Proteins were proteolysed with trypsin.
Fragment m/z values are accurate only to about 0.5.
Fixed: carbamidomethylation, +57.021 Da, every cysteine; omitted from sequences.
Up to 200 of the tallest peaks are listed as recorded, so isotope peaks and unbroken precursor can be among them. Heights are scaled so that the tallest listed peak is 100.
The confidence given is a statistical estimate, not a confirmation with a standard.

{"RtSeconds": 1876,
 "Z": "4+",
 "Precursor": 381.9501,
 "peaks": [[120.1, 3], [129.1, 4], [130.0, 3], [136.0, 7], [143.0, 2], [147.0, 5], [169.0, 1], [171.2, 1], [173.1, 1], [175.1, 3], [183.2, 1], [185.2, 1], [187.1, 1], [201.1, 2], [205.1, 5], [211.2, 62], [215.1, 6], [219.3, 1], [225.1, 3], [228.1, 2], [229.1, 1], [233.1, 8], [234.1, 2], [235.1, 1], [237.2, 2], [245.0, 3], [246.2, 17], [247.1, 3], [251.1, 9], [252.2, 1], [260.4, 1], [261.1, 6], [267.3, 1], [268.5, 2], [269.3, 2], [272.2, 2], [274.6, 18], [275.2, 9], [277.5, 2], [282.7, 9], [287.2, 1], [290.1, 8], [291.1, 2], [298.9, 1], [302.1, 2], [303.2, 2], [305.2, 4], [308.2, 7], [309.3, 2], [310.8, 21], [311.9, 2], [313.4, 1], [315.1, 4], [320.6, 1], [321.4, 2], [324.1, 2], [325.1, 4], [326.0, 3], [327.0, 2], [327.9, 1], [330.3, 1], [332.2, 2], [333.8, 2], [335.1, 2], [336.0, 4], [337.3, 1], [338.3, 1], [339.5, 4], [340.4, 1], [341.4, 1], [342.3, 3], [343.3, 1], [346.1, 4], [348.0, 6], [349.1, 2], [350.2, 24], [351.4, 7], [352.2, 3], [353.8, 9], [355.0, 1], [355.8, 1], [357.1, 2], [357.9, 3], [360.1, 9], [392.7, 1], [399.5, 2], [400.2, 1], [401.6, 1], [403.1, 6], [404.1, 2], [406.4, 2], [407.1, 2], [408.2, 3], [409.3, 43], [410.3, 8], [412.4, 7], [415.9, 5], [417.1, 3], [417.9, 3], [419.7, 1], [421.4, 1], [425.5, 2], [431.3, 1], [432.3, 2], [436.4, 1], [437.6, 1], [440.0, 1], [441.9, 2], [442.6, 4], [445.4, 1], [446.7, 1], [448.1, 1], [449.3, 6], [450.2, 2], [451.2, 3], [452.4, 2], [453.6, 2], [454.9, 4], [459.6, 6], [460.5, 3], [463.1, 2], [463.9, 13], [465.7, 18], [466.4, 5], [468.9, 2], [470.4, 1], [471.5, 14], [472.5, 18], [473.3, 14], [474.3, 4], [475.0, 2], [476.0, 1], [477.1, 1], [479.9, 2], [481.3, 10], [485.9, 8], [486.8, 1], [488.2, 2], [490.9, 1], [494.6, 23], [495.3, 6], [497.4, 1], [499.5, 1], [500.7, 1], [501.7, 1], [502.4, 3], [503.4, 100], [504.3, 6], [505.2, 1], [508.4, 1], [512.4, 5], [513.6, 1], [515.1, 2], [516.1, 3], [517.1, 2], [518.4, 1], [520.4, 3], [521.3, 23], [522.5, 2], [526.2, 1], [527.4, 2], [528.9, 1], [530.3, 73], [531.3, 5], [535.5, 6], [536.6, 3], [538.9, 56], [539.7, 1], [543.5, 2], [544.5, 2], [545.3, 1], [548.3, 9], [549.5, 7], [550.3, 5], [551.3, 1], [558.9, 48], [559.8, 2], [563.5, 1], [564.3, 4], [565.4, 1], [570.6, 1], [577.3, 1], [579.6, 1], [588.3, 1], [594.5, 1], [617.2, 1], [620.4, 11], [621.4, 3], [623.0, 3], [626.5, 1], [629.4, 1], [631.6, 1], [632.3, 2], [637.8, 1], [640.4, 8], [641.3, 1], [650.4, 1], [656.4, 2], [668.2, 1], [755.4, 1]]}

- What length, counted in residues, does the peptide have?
  The peptide has 13 residues.

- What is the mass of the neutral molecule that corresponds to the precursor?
  The expression (m/z − 1.00728) × 4 evaluates to 1523.771 Da.

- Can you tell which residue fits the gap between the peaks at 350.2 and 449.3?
  A residue mass of 99.1, that of valine (V), matches the observed gap of 99.1.

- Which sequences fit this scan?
  IHVVDEHTGQYVK [99%]

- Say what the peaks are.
  y9^2 = 538.9, b10^2 = 558.9, y3 = 409.3, b3 = 350.2, b9^2 = 494.6, y8-H2O^2 = 472.5, y2 = 246.2, y12^3 = 471.5, y8^2 = 481.3, b2 = 251.1, b5^2 = 282.7, y3 isotope = 410.3, b2-H2O = 233.1, b11^2 = 640.4, Y immonium = 136.0, b3 isotope = 351.4, b4 = 449.3, b5 = 564.3, b4 isotope = 450.2, b5 isotope = 565.4